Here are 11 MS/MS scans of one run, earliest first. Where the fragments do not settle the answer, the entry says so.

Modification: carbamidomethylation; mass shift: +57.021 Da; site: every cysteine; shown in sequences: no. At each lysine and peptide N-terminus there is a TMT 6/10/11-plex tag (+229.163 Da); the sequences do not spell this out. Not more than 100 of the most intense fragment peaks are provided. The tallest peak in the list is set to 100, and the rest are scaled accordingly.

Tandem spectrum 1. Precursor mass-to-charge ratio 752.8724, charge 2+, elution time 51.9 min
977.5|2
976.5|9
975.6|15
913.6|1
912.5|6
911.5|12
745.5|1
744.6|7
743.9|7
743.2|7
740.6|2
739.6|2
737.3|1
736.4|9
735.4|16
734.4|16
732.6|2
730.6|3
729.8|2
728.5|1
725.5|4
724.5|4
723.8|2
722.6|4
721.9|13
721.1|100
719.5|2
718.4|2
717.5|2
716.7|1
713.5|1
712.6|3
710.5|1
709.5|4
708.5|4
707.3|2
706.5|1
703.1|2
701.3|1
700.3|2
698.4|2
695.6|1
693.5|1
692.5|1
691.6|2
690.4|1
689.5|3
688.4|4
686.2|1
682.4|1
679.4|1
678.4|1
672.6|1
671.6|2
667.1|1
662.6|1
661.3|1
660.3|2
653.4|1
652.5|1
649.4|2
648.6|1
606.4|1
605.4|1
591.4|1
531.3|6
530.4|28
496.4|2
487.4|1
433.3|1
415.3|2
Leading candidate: not identified

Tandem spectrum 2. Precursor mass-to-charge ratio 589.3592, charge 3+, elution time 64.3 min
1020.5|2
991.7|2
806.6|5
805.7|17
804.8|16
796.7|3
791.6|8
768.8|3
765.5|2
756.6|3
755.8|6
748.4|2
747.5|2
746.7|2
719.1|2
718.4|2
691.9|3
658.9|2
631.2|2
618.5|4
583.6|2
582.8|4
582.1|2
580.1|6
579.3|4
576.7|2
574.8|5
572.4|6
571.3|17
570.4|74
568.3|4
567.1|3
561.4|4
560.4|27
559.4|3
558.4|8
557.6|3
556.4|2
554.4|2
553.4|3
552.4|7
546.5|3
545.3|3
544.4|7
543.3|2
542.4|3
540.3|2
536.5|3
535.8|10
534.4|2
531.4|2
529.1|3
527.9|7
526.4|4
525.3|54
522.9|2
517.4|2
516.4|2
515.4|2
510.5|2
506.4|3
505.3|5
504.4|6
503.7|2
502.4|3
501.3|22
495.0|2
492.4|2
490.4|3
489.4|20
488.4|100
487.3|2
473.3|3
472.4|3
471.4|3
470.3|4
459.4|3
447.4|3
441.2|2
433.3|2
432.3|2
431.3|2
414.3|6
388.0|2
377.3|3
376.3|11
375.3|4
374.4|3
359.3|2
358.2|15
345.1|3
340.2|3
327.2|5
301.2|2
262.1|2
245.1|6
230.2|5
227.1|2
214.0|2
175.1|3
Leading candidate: TSKPEFIEK
Assignment confidence: 0.75
Close rivals: none in contention
Explained peaks:
- y2-NH3, 488.4
- b5 2+, 501.3
- y2-NH3 isotope, 489.4
- y1-H2O, 358.2
- y1, 376.3
- y3, 618.5
- y1 isotope, 377.3
- y6, 991.7
- y4, 765.5

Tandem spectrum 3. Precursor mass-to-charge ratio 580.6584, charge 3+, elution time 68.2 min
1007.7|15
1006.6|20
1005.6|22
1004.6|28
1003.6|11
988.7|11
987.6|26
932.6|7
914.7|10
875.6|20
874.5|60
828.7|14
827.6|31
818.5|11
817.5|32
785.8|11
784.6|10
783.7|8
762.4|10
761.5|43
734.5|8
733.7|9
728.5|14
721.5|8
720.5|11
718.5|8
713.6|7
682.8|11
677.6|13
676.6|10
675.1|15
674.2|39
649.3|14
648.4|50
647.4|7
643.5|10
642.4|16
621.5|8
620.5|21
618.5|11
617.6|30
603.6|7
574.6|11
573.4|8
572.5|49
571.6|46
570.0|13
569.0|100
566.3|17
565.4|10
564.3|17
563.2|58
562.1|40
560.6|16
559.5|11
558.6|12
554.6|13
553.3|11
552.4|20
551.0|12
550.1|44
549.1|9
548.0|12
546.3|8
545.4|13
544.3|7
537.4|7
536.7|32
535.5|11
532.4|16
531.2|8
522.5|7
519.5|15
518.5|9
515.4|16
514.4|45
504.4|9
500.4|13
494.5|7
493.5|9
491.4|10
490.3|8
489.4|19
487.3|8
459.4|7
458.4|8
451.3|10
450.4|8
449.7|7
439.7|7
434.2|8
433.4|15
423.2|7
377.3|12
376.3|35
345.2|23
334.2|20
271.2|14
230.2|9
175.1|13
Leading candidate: no peptide assigned

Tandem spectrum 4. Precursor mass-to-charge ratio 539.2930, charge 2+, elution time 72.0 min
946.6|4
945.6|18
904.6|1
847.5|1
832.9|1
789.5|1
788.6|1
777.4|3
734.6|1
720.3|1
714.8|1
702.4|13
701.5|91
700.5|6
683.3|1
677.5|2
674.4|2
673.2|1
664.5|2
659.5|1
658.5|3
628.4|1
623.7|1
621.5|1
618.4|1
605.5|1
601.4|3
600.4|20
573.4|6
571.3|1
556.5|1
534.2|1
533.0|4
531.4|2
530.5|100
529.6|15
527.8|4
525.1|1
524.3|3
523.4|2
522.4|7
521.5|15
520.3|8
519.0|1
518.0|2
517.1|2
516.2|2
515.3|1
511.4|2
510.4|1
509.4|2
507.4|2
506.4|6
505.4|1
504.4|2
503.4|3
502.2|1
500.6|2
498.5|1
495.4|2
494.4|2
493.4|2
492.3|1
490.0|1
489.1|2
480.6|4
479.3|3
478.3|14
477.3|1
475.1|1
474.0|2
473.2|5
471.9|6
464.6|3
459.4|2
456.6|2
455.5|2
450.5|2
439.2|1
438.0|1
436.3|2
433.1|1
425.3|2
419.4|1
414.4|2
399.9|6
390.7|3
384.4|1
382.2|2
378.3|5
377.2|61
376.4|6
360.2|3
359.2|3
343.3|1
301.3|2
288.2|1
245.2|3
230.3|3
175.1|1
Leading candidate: none found

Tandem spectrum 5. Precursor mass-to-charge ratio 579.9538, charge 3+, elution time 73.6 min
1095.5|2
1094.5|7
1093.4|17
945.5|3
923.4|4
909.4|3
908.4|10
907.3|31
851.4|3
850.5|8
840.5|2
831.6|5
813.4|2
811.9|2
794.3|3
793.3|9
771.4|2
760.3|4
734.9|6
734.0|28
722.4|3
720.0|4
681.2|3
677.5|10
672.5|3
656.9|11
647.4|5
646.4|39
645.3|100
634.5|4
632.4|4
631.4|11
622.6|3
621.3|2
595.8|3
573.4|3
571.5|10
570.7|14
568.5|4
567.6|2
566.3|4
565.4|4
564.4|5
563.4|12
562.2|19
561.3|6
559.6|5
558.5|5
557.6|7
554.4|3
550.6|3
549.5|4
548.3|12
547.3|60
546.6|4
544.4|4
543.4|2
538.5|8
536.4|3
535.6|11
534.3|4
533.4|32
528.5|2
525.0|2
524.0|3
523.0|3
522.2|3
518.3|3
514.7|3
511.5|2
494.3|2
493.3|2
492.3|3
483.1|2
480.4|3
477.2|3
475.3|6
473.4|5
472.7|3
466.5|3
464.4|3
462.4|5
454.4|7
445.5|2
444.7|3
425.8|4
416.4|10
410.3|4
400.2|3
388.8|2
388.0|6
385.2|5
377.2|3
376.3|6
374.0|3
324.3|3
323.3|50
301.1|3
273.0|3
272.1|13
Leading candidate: DM[+15.9949]ETAGGWPYIPR
Assignment confidence: 0.99
Close rivals: none in contention
Explained peaks:
- y5, 645.3
- b8 2+, 547.3
- y5 2+, 323.3
- y5 isotope, 646.4
- b7, 907.3
- b11 2+, 734.0
- b8, 1093.4
- y2, 272.1
- y4, 548.3
- b7 isotope, 908.4
- y6 2+, 416.4
- b10 2+, 677.5
- b5, 793.3
- b8 isotope, 1094.5
- y3, 385.2
- y4 isotope, 549.5
- y8, 945.5
- b5 isotope, 794.3
- b2, 492.3
- b3, 621.3

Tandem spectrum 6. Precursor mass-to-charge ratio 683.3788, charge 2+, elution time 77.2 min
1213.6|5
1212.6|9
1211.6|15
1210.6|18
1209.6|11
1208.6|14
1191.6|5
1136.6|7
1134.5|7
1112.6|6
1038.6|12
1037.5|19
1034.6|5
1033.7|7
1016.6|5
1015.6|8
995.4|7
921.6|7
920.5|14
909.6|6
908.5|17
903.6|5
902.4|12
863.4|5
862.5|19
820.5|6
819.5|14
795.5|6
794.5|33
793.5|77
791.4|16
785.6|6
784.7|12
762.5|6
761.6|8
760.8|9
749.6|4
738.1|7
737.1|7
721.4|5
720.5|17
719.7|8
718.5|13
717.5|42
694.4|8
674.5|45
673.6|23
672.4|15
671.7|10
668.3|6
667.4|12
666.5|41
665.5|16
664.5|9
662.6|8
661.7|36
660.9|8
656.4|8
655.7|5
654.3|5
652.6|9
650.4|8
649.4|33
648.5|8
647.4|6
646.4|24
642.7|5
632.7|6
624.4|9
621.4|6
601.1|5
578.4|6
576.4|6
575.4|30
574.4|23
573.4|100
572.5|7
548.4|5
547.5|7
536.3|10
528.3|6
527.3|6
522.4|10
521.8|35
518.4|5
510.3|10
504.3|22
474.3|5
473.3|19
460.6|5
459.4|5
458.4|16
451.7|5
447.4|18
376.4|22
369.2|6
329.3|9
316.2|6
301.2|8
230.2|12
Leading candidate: no peptide assigned

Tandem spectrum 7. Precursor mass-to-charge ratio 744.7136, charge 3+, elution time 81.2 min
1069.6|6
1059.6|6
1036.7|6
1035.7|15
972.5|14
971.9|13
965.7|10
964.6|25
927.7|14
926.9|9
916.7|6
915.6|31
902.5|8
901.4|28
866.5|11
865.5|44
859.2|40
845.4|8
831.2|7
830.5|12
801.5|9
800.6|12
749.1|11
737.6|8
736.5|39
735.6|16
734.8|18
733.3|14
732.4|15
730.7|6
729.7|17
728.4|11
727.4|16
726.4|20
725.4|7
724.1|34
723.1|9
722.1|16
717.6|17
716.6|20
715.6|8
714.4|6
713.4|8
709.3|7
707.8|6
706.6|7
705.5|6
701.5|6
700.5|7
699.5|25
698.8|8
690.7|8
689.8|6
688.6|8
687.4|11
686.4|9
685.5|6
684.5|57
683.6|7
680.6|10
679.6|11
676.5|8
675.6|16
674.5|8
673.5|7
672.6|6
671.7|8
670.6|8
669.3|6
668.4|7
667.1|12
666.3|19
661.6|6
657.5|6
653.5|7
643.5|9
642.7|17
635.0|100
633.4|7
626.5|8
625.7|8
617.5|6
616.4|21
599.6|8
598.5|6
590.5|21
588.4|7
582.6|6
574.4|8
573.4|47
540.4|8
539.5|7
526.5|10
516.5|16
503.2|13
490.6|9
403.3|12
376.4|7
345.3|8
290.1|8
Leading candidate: M[+15.9949]LYM[+15.9949]TPAQAVEYGLIDR
Assignment confidence: 0.99
Close rivals: none in contention
Explained peaks:
- b9 2+, 635.0
- b10 2+, 684.5
- y5, 573.4
- y7, 865.5
- b13 2+, 859.2
- y6, 736.5
- b14 2+, 915.6
- b5, 901.4
- y8, 964.6
- b8-H2O 2+, 590.5
- y4, 516.5
- b10-H2O 2+, 675.6
- y9, 1035.7
- y3, 403.3
- b12 2+, 830.5
- y7 isotope, 866.5
- b11 2+, 749.1
- y8 isotope, 965.7
- b5 isotope, 902.5
- b8 2+, 599.6
- y6 isotope, 737.6
- y2, 290.1
- y5 isotope, 574.4
- b3, 653.5
- y10 2+, 582.6
- y9 isotope, 1036.7
- b7, 1069.6

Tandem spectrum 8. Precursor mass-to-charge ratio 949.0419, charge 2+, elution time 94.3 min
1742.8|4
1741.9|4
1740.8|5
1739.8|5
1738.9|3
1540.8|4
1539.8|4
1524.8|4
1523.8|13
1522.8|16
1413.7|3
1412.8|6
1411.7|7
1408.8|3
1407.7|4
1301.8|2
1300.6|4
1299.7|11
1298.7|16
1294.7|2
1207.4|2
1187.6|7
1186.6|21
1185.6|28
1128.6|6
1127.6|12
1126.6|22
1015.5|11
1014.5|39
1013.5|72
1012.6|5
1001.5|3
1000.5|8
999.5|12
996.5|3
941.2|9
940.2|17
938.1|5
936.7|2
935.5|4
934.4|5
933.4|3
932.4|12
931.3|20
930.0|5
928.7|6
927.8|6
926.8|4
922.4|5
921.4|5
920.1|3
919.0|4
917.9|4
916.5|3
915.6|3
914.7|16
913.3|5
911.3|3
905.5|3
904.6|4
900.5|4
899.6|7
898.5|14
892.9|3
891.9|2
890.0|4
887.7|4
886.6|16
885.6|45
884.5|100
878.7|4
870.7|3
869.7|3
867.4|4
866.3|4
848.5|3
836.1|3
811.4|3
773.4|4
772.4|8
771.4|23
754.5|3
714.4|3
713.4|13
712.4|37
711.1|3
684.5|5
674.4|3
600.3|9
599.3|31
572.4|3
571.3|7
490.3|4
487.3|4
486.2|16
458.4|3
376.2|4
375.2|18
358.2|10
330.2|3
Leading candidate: QQLIWDLPALDSLR
Assignment confidence: 0.99
Close rivals: none in contention
Explained peaks:
- y8, 884.5
- b6, 1013.5
- y8 isotope, 885.6
- b6 isotope, 1014.5
- b4, 712.4
- b3, 599.3
- y10, 1185.6
- y7, 771.4
- b7, 1126.6
- y10 isotope, 1186.6
- y3, 375.2
- p-H2O 2+, 940.2
- y11, 1298.7
- b2, 486.2
- b11, 1522.8
- b5, 898.5
- b4 isotope, 713.4
- b11 isotope, 1523.8
- b7 isotope, 1127.6
- y9, 999.5
- y11 isotope, 1299.7
- b1, 358.2
- b3 isotope, 600.3
- y7 isotope, 772.4
- y9 isotope, 1000.5
- y12, 1411.7
- b5 isotope, 899.6
- a3, 571.3
- y12 isotope, 1412.8
- a4, 684.5
- y3 isotope, 376.2
- y13, 1539.8
- y8-NH3, 867.4
- y13 isotope, 1540.8
- b2 isotope, 487.3
- b10, 1407.7
- y4, 490.3
- b6-NH3, 996.5
- a1, 330.2
- b10 isotope, 1408.8
- y7-NH3, 754.5
- y6, 674.4
- b9, 1294.7

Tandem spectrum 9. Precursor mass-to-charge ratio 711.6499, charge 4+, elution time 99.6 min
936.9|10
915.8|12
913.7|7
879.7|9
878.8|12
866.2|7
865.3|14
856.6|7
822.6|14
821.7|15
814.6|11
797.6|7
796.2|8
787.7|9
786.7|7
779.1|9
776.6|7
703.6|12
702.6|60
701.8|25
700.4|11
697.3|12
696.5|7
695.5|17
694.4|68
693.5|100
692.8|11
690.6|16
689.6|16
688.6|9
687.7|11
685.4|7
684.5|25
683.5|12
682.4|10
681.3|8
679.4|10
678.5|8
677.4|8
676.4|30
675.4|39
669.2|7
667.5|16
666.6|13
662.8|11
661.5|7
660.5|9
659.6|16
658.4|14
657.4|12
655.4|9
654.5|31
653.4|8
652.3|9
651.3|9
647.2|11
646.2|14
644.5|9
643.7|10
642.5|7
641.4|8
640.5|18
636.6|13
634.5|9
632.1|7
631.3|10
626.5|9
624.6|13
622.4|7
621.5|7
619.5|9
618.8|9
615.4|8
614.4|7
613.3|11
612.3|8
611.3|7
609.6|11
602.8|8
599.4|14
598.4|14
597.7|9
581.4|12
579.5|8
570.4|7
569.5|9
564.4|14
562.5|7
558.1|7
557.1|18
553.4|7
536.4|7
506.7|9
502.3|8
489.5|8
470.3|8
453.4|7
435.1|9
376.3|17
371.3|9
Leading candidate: no reliable match

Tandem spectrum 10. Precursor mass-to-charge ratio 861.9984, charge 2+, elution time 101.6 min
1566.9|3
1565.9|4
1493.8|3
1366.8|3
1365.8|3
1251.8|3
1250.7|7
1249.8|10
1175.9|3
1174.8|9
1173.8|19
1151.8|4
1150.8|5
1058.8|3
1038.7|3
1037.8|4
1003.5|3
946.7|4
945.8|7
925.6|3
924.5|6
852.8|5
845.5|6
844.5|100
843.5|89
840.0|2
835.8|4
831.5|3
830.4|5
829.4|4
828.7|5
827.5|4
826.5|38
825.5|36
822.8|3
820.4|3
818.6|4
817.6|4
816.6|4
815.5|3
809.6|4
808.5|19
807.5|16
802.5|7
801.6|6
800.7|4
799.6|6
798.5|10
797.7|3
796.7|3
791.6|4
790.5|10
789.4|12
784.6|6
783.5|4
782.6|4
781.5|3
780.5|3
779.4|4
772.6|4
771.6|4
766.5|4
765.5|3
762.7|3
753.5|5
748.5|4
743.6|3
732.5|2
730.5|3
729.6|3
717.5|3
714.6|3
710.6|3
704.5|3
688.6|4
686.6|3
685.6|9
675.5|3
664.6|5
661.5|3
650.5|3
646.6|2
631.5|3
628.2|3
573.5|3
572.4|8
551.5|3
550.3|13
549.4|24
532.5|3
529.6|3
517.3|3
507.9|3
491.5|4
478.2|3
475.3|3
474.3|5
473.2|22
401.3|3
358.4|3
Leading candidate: GWVLVLHDVTAQR
Assignment confidence: 0.35
Close rivals: QDVLLFIDNIFR isolated at M+1, 0.25
Different peptides fit this precursor.
Explained peaks (first sequence):
- y7, 826.5
- b2, 473.2
- y7-H2O, 808.5
- b4, 685.6
- b3, 572.4
- b5, 784.6
- b2 isotope, 474.3
- y7 isotope, 827.5
- b5-H2O, 766.5
- b3 isotope, 573.5
- b4 isotope, 686.6

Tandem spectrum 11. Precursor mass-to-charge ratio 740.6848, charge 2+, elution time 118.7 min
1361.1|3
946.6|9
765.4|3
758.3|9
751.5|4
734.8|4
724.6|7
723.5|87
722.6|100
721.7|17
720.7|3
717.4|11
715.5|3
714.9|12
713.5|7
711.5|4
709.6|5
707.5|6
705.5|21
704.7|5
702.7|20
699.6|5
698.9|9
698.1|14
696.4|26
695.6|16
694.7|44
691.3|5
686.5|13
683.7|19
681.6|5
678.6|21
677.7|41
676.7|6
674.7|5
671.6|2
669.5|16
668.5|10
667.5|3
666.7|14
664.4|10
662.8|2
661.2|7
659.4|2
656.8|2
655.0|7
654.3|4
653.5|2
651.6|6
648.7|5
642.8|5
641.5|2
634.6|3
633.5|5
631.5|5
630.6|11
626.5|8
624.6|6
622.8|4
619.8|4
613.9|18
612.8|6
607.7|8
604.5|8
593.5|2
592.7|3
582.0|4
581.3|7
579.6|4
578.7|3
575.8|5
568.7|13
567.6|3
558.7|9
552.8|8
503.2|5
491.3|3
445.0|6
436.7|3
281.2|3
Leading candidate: unidentified

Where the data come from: The specimen is from Synechococcus elongatus PCC 7942 = FACHB-805. Experimental condition: strain: PCC 7942; time: dawn; extract: soluble supernatant fraction. Digested with trypsin. Acquisition details: instrument Orbitrap Fusion Lumos, fragmentation CID. Low-resolution MS/MS; allow 0.5 m/z on fragment masses.